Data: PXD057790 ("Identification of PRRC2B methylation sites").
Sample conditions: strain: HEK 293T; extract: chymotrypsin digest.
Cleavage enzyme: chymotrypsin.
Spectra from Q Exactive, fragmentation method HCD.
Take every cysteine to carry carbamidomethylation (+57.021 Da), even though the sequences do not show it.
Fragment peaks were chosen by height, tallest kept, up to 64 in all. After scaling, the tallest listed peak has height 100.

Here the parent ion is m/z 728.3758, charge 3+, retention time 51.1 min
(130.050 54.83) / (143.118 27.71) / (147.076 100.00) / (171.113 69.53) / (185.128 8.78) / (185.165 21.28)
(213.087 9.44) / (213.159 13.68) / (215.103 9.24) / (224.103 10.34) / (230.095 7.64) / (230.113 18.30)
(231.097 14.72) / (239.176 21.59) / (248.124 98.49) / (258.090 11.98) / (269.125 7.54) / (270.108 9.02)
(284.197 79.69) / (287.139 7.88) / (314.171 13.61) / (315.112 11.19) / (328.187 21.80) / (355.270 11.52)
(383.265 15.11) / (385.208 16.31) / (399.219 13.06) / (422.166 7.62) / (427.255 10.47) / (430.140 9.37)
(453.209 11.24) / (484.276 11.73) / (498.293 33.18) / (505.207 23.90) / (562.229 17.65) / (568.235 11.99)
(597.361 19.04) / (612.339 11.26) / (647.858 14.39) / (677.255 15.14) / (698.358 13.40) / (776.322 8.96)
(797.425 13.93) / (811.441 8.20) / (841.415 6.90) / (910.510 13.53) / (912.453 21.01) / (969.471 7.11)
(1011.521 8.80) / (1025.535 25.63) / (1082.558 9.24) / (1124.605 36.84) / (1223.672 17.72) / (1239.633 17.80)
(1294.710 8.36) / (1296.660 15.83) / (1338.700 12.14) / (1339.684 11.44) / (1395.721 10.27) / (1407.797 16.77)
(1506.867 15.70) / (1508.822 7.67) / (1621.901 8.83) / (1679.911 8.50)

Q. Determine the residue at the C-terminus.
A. Residue: glutamine (Q).

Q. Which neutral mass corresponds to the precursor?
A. (m/z − 1.00728) × 3 = 2182.106 Da.

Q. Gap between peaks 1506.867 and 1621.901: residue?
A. Taking the difference yields 115.034, in agreement with aspartate (D), residue mass 115.027.

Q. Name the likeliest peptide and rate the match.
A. VAIVDVIDQNRALVDGPCTQ
Match confidence: 99%
Also possible: none found

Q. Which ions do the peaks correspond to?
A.
y(1)-NH3	130.050
a(2)	143.118
y(1)	147.076
b(2)	171.113
internal-AI	185.128
internal-IV-CO	185.165
internal-IV	213.159
internal-VD	215.103
internal-PC-CO	230.095
y(2)-H2O	230.113
y(2)-NH3	231.097
y(2)	248.124
internal-PC	258.090
internal-DGP	270.108
b(3)	284.197
internal-VDV	314.171
internal-GPC	315.112
internal-IVD	328.187
a(4)	355.270
b(4)	383.265
internal-LVDG	385.208
internal-IVDV	427.255
internal-DGPC	430.140
b(5)	498.293
y(4)	505.207
y(5)	562.229
b(6)	597.361
b(11)++	612.339
b(12)++	647.858
y(6)	677.255
y(7)	776.322
b(15)++	811.441
b(11)	1223.672
b(12)	1294.710
b(13)	1407.797
b(14)	1506.867
b(15)	1621.901

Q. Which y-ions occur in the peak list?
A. y1, y2, y4, y5, y6 and y7.

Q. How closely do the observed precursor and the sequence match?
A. With a calculated m/z of 728.3757, the error comes to +0.2 ppm.

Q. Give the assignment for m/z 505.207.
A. The ion at m/z 505.207 is y(4), corresponding to the last 4 residues (PCTQ), charge 1+.